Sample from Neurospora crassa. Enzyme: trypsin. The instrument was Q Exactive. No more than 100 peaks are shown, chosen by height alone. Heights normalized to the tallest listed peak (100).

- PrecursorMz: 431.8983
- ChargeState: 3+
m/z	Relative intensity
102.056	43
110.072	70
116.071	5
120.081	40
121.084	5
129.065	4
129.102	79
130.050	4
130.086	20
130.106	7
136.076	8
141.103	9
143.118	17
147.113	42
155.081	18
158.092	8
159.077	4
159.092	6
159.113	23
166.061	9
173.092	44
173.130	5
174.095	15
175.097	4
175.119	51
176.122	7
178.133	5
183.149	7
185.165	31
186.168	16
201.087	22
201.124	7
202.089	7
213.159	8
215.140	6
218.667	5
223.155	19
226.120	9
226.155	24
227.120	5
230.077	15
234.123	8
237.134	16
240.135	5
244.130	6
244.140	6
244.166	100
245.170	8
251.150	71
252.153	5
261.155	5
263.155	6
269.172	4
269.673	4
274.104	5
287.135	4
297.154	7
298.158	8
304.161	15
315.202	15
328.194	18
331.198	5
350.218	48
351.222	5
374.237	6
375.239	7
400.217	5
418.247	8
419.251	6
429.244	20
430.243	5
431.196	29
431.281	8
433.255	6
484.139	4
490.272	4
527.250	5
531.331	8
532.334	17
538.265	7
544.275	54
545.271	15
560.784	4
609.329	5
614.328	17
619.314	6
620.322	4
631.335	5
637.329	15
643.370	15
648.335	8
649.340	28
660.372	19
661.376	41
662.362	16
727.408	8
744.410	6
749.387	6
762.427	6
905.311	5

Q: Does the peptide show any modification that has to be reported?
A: No, there is none to report.

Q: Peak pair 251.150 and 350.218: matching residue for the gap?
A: The distance between the peaks is 99.068, which fits the residue mass of valine (V), 99.068.

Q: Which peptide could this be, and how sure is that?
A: LHVTEGIDNAPK
Match probability: 99%

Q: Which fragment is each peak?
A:
ion	m/z
y1	147.11
y2	244.17
y3	315.20
y4	429.24
y5	544.28
b2	251.15
b3	350.22
b6	637.33
y1-18	129.10
y1-17	130.09
y2-18	226.16
y5-17	527.25
b6-18	619.31
a2	223.16
imm E	102.06
imm H	110.07
y1-18 iso1	130.11
y2 iso1	245.17
b2 iso1	252.15
b3 iso1	351.22
y4 iso1	430.24
b6-18 iso1	620.32